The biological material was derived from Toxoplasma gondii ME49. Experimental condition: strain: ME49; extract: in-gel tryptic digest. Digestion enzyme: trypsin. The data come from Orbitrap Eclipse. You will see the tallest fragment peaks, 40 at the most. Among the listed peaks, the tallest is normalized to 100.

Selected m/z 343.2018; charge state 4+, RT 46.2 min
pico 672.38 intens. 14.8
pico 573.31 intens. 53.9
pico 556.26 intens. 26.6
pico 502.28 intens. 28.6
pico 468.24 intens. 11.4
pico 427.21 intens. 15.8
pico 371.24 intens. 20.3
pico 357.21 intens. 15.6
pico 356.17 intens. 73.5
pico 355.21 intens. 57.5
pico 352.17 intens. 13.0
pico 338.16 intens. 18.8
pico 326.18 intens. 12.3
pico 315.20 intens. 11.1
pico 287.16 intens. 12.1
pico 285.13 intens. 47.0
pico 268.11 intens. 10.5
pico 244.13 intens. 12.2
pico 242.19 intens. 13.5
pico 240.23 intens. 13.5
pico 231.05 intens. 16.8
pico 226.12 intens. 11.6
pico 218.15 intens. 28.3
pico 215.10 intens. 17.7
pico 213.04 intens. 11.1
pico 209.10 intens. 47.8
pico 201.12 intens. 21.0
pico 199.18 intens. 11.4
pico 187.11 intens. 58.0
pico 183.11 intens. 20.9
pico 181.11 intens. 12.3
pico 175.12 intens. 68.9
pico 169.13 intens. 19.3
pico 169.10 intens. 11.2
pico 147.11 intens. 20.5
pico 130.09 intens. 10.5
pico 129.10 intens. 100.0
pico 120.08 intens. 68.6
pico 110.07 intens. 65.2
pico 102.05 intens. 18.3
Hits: {"LLKDVEVAFHAK": "99%"}
Calculated mass: 1368.7765 Da
Intensity explained: 55%
Cleavages seen: 6 of 11
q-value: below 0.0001
Neutral mass: 1368.778 Da
Residues the ladder does not order: L1-E6
Peak identities:
mz,ion
102.05,imm(E)
110.07,imm(H)
120.08,imm(F)
129.10,y1-H2O
130.09,y1-NH3
147.11,y1
169.13,b3-H2O++
199.18,a2
201.12,y2-NH3
218.15,y2
287.16,y5++
355.21,y3
356.17,internal AFH
357.21,internal LKD
502.28,y4
573.31,y5
672.38,y6